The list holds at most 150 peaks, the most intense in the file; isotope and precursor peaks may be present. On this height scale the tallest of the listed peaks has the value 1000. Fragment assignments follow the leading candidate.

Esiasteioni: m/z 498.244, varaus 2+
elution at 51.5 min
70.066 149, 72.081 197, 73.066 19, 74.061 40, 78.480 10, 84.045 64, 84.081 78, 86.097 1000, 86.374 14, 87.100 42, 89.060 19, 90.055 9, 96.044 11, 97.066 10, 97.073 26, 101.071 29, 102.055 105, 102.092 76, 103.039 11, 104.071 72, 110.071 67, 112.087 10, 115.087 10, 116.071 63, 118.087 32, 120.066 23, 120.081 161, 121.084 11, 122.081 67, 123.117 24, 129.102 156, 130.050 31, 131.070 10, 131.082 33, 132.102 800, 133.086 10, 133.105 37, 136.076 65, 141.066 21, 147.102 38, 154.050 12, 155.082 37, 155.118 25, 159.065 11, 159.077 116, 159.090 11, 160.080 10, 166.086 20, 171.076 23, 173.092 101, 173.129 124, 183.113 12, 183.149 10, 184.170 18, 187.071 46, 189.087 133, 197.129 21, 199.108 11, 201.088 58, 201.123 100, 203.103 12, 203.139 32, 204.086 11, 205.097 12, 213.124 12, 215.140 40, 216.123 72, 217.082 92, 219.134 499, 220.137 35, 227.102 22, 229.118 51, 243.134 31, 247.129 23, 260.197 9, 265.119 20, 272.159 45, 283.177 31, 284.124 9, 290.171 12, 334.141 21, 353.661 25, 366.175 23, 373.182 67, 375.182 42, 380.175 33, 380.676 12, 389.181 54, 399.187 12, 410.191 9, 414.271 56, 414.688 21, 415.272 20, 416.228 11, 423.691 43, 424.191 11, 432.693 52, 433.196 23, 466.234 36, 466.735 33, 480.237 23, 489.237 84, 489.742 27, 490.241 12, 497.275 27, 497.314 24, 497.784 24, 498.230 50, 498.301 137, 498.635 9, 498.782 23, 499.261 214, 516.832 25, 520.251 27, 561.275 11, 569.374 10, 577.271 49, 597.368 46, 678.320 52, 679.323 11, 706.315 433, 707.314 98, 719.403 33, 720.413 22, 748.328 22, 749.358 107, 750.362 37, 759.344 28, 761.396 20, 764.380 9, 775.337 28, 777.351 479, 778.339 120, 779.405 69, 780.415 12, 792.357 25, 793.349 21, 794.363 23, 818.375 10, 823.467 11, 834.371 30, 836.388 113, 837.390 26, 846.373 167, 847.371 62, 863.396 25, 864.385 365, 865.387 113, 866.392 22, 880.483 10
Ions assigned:
132.10: y1
219.13: y2
290.17: y3
779.41: y7
217.08: b2
373.18: b3
520.25: b4
577.27: b5
706.32: b6
353.66: b6²⁺
777.35: b7
389.18: b7²⁺
864.39: b8
432.69: b8²⁺
201.12: y2-H2O
272.16: y3-H2O
761.40: y7-H2O
759.34: b7-H2O
380.18: b7-H2O²⁺
846.37: b8-H2O
423.69: b8-H2O²⁺
189.09: a2
678.32: a6
749.36: a7
836.39: a8
489.24: precursor-H2O²⁺
131.08: internal AS-CO
141.07: internal AS-H2O
159.08: internal AS
173.09: internal EA-CO
187.07: internal GE
201.09: internal EA
205.10: internal FG
334.14: internal FGE
490.24: internal ERFG
84.05: Imm-E-H2O
86.10: Imm-L/I
102.06: Imm-E
112.09: Imm-R-NH3
120.08: Imm-F
87.10: Imm-L/I isotope
121.08: Imm-F isotope
133.11: y1 isotope
160.08: internal AS isotope
220.14: y2 isotope
380.68: b7-H2O²⁺ isotope
424.19: b8-H2O²⁺ isotope
433.20: b8²⁺ isotope
489.74: precursor-H2O²⁺ isotope
679.32: a6 isotope
707.31: b6 isotope
750.36: a7 isotope
780.42: y7 isotope
837.39: a8 isotope
847.37: b8-H2O isotope
865.39: b8 isotope
866.39: b8 2nd isotope
Best match: SERFGEASL 99%
Modifications: none
Chemical formula: C42H66N12O16
Explained intensity: 65%
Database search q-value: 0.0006
Taxon: Homo sapiens
Neutral mass: 994.473 Da
Order taken from the database: S1-E2

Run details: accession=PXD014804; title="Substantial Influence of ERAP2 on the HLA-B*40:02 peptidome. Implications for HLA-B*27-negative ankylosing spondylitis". Origin (species): Homo sapiens. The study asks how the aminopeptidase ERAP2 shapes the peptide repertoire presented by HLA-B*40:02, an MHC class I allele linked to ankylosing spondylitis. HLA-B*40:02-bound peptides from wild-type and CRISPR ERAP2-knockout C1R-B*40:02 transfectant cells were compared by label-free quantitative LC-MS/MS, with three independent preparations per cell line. Recorded for this sample: strain: HMy2.C1R transfected with HLA-B*40:02; material: B lymphoblastoid cells; extract: HLA class I-bound peptides (W6/32 immunoaffinity, acid elution). Which protease was used? None; the peptides were measured undigested. Fragmentation was carried out by HCD, with Q Exactive as the instrument.